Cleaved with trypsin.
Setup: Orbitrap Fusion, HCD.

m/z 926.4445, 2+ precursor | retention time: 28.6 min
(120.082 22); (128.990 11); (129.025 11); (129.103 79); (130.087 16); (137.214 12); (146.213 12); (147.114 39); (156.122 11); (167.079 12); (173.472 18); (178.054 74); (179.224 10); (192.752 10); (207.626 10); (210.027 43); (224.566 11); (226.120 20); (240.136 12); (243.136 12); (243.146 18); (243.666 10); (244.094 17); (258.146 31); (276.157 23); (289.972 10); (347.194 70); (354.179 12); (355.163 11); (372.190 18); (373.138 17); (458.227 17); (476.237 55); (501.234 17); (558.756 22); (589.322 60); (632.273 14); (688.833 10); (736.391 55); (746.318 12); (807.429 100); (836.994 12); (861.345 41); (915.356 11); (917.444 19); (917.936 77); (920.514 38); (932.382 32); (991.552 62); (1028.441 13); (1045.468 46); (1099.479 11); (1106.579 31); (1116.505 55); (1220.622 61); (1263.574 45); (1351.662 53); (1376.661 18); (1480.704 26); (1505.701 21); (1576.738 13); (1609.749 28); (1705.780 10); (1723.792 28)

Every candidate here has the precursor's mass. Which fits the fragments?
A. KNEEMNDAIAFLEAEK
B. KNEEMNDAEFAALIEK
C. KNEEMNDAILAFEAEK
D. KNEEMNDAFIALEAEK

A

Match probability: 99%
Peak identities:
* 807.43 = y7+
* 129.10 = y1-H2O+
* 917.94 = prec-NH3++
* 347.19 = y3+
* 991.55 = y9+
* 1220.62 = y11+
* 589.32 = y5+
* 476.24 = y4+
* 736.39 = y6+
* 1116.51 = b10+
* 1351.66 = y12+
* 1045.47 = b9+
* 1263.57 = b11+
* 861.35 = b7+
* 147.11 = y1+
* 920.51 = y8+
* 932.38 = b8+
* 1106.58 = y10+
* 258.15 = y2-H2O+
* 1723.79 = y15+
* 1609.75 = y14+
* 1480.70 = y13+
* 276.16 = y2+
* 120.08 = immonium F
* 558.76 = b10++
* 1505.70 = b13+
* 226.12 = b2-NH3+
* 917.44 = prec-H2O++
* 243.15 = b2+
* 372.19 = b3+
* 1376.66 = b12+
* 458.23 = y4-H2O+
* 501.23 = b4+
* 373.14 = int NEE
* 244.09 = int NE
* 130.09 = y1-NH3+
* 632.27 = b5+
* 1028.44 = b9-NH3+
* 1576.74 = b14+
* 243.14 = int LE
* 354.18 = b3-H2O+
* 746.32 = b6+
* 915.36 = b8-NH3+
* 1099.48 = b10-NH3+
* 355.16 = b3-NH3+
* 688.83 = b12++
* 1705.78 = b15+